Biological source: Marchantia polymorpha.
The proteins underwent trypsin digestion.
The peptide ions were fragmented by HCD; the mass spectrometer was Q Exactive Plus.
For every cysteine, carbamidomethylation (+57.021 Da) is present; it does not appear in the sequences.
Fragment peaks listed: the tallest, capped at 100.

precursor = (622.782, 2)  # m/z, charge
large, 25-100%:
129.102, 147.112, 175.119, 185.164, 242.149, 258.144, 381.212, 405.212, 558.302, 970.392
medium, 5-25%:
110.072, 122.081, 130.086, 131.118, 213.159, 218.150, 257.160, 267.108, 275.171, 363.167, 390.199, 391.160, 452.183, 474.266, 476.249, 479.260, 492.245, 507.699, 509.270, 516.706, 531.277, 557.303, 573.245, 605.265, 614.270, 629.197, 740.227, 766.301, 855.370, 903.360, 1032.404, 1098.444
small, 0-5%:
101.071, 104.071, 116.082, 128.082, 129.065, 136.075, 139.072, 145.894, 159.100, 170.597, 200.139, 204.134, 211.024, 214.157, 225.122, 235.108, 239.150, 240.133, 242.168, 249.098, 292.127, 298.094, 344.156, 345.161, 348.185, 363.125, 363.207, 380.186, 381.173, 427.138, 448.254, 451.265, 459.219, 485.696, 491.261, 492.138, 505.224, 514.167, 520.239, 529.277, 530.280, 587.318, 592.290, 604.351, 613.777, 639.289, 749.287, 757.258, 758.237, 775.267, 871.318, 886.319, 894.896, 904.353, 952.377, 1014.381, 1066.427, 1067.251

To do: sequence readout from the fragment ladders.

Precursor record: m/z 622.782 | charge 2+ | neutral mass 1243.549 Da.

y ladder (C-terminus first), start = water + proton (19.018):
y1 147.112: +128.094 = K
y2 275.171: +128.059 = Q
y3 390.199: +115.028 = D
y4 505.224: +115.025 = D
y6 766.301: +261.077 = perhaps C(+57.02) + T, or M(+15.99) + N (order unknown)
y7 903.360: +137.059 = H
y8 1032.404: +129.044 = E
Interval from the last y ion to the full peptide (MH+): 212.15 = perhaps L/I + V (order unknown)

The b-ion series, read from the N-terminus, with a start of 1.007 (one proton):
b2 213.159: +212.152 = perhaps L/I + V (order unknown)
b4 479.260: +266.101 = perhaps E + H (order unknown)
b5 639.289: +160.029 = C(+57.02)
b7 855.370: +216.081 = perhaps D + T, or E + S (order unknown)
b8 970.392: +115.022 = D
b9 1098.444: +128.052 = Q
Delta mass, final b ion to full peptide (MH+ minus water): 128.10 = K

b 639.289 plus y 505.224 differs from the neutral mass plus two protons by 101.05 = T

Result: <212.152>EHCTDDQK, incomplete where a mass is shown.

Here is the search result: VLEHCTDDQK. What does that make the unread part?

212.152 = VL (calculated 212.152)
Whole peptide: calculated 1243.550 Da, measured 1243.549.

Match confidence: confident
Explained peaks: 129.102 [y1-H2O], 147.112 [y1], 258.144 [y2-NH3], 185.164 [a2], 970.392 [b8], 275.171 [y2], 452.183 [y7++], 766.301 [y6], 213.159 [b2], 1032.404 [y8], 573.245 [y9++], 903.360 [y7], 257.160 [y2-H2O], 507.699 [y8-H2O++], 130.086 [y1-NH3], 516.706 [y8++], 110.072 [imm H], 390.199 [y3], 855.370 [b7], 479.260 [b4], 614.270 [precursor-NH3++], 1098.444 [b9], 613.777 [precursor-H2O++], 101.071 [imm Q], 639.289 [b5], 451.265 [a4], 492.138 [int CTDD], 514.167 [int HCTD], 952.377 [b8-H2O], 505.224 [y4], 427.138 [int EHC], 485.696 [b8++]